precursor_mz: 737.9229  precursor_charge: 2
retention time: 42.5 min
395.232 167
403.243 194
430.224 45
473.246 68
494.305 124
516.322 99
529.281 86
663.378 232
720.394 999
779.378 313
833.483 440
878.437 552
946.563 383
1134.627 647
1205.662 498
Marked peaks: y3 +FTK = 395.232; y4 +V = 494.305; y6 +PE = 720.394; y7 +L = 833.483; y8 +L = 946.563; y10 +GM = 1134.627; y11 +A = 1205.662; b6 = 529.281
Likeliest peptide: LGVAGMLLPEVFTK (confidence 0.99)
Mods: none; Molecular formula: C69H115N15O18S; Calculated mass: 1473.8265 Da; Intensity explained: 69%; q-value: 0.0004; Observed mass: 1473.831 Da; Order not fixed by the main ion series: L1-V3, G5-M6, P9-E10, F12-K14

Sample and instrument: Source species: Arabidopsis thaliana. enzyme=trypsin. The measurements were made on Q Exactive.